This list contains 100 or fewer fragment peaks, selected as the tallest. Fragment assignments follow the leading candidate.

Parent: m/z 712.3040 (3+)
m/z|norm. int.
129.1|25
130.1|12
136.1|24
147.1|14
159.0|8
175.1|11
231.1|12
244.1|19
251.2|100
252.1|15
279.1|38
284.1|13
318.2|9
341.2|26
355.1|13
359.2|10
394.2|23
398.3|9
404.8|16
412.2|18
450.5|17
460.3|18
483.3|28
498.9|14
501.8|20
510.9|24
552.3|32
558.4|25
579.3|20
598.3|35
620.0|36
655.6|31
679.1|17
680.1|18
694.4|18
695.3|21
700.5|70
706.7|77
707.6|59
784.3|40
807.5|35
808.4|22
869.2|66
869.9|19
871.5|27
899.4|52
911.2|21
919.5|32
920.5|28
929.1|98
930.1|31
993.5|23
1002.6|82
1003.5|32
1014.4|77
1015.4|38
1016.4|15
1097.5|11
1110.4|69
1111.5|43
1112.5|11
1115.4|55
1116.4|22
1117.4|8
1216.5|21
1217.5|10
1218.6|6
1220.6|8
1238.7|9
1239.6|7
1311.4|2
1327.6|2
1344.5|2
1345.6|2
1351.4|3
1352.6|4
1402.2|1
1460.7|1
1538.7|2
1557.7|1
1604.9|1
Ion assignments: y1 +K 147.1, y2 +H 284.1, y3 +G 341.2, y4 +A 412.2, y5 +A 483.3, y6 +D 598.3, y8 +AD 784.3, y9 +D 899.4, y10 +D 1014.4, y11 +T 1115.4, y11^2 558.4, y12 +T 1216.5, y13 +Q 1344.5, y16^2 +GPD 807.5, y17^2 +K 871.5, y18^2 +D 929.1, y18^3 620.0, y19^2 +F 1002.6, b2 +MF 279.1, b5 +DKG 579.3, b8 +PDQ 919.5, b8^2 460.3, b9^2 +T 510.9, b12 +TDD 1351.4, y1-18 129.1, y7-18 695.3, y10-18^2 498.9, y13-17 1327.6, y19-18^2 993.5, b10-18^2 552.3, a2 251.2, b3 or y4-18 394.2, y10 M+1 1015.4, y11 M+1 1116.4, y12 M+1 1217.5, y13 M+1 1345.6
Best hit: MFDKGPDQTTDDADDAAGHK, probability 99%
Modifications: none
Formula: C87H131N25O36S
Calculated mass: 2133.8909 Da
Mass error: -0.4 ppm
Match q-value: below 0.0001
Protein match: Regulatory-associated protein of mTOR (Rptor, Q8K4Q0)
Residues: 929-948
Neutral mass: 2133.890 Da
Order not shown by the fragments: P6-D7, A13-D14

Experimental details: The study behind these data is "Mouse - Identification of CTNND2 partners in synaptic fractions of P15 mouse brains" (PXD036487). The sample comes from Mus musculus. The peptides result from digestion with trypsin. Acquisition details: instrument Orbitrap Fusion, fragmentation HCD. Fragment m/z values are accurate only to about 0.5.